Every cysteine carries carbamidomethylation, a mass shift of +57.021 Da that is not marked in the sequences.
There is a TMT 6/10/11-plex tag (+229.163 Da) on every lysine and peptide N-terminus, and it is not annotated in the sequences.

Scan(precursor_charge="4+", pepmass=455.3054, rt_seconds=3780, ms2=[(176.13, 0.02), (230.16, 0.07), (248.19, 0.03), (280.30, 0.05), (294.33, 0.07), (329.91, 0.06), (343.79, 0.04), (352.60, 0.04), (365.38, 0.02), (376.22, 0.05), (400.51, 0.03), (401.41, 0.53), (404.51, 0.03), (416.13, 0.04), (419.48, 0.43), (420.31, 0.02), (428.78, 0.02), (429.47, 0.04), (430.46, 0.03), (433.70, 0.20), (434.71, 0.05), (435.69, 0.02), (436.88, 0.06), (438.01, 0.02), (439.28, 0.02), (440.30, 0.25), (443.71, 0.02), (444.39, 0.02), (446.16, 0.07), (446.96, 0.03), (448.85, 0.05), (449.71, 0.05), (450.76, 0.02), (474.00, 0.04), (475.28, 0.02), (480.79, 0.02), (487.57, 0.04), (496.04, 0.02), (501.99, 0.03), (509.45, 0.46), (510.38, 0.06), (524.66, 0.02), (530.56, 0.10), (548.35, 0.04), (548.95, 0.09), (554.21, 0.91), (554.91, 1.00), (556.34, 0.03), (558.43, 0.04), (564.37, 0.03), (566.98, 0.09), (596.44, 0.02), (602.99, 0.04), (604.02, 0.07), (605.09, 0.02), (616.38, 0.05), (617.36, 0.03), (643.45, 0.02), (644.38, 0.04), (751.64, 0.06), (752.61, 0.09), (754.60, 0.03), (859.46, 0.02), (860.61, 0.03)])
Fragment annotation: 376.22 [y1], 475.28 [y2], 474.00 [y5^2], 509.45 [y6^2], 566.98 [y7^2], 401.41 [b3^2]
Best hit: KVDAGGKVK
Certainty: confident, 98%
Mods: only the fixed ones; Elemental formula: C71[13C]16H152N16[15N]4O20; Monoisotopic mass: 1817.1910 Da; Precursor error: +0.8 ppm; Matched intensity: 20%; Cleavages seen: 5 of 8; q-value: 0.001; Source protein: Large ribosomal subunit protein eL6 (RPL6, Q02878); Location: 20-28; Taxon: Homo sapiens; Order taken from the database: K1-V2, G5-K7

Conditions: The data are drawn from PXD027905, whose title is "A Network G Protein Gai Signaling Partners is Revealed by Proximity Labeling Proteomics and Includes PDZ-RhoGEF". Organism: Homo sapiens. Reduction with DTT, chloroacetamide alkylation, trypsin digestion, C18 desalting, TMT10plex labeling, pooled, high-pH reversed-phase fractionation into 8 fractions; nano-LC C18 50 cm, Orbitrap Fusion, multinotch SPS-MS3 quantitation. The peptides come from proteins digested with trypsin. Spectra were acquired by CID fragmentation; the instrument was Orbitrap Fusion. Low-resolution MS/MS; allow 0.5 m/z on fragment masses.